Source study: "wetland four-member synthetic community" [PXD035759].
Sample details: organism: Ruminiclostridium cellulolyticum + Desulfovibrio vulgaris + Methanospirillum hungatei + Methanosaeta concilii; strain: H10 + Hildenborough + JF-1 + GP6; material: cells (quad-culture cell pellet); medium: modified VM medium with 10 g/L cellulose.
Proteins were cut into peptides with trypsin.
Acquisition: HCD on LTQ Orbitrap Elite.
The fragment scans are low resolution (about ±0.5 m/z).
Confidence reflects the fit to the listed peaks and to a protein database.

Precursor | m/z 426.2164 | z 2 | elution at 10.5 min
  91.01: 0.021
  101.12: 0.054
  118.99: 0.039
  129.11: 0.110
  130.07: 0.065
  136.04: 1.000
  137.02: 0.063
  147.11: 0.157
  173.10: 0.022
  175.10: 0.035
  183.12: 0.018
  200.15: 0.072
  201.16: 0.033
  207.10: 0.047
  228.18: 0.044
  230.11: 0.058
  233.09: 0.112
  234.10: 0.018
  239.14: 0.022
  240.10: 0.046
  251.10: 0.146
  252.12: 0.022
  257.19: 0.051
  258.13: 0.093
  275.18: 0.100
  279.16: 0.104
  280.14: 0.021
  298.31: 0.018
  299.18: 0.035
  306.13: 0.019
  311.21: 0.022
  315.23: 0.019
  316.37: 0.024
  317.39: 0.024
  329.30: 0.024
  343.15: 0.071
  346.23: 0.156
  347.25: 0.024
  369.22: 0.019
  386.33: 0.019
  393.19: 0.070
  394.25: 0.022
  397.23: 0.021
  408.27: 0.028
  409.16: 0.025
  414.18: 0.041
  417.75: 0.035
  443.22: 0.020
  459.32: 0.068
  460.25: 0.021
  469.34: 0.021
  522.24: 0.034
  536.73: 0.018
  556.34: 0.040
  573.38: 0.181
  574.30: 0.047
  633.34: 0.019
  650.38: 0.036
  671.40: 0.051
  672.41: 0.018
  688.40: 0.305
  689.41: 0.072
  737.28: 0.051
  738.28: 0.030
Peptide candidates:
* YDNLAQK	99%
Modifications: none
Error: -0.3 ppm
Organism: Ruminiclostridium cellulolyticum
Peak labels:
ion	m/z
y_6+	688.40
y_5+	573.38
y_1+	147.11
y_3+	346.23
a_2+	251.10
y_1-H2O+	129.11
b_2+	279.16
y_2+	275.18
y_2-NH3+	258.13
y_6+ iso1	689.41
b_3+	393.19
y_4+	459.32
y_6-NH3+	671.40
y_2-H2O+	257.19
y_5+ iso1	574.30
y_5-NH3+	556.34
y_3-NH3+	329.30
b_3+ iso1	394.25
y_4+ iso1	460.25
y_6-NH3+ iso1	672.41